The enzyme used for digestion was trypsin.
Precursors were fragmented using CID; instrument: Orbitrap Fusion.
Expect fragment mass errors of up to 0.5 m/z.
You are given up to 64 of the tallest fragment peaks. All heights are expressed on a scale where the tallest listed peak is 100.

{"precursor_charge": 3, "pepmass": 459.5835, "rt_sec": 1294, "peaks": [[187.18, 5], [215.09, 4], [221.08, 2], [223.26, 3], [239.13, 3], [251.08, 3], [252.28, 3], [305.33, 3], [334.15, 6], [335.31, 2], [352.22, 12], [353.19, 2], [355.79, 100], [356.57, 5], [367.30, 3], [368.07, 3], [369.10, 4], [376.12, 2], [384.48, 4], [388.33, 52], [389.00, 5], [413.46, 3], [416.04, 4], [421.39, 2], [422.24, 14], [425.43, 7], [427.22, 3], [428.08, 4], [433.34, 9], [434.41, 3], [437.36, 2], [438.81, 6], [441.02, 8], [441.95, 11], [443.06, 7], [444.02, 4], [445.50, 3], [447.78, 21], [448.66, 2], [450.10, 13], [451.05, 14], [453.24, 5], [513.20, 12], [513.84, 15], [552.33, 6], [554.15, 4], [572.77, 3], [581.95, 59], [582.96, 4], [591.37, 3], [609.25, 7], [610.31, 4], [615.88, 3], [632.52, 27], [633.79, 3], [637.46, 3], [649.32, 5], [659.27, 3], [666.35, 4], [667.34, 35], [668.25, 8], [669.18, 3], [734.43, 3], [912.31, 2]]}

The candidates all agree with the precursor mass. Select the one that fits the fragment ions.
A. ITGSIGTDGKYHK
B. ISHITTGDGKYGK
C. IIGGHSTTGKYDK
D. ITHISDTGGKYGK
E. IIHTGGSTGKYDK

Answer: D
The b and y ion matches total 5 for A, 10 for B, 10 for C, 17 for D and 11 for E.

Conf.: 99%
Peak assignments: y7 2+ at 355.79, y11 2+ at 581.95, y11 3+ at 388.33, b6 at 667.34, y12 2+ at 632.52, y9-H2O 2+ at 447.78, y12 3+ at 422.24, y10 2+ at 513.20, b3 at 352.22, b9 2+ at 441.95, b6 13C at 668.25, y6 at 609.25, b6-H2O at 649.32, b2 at 215.09, y6 2+ at 305.33, y3 at 367.30, b12 2+ at 615.88, b3 13C at 353.19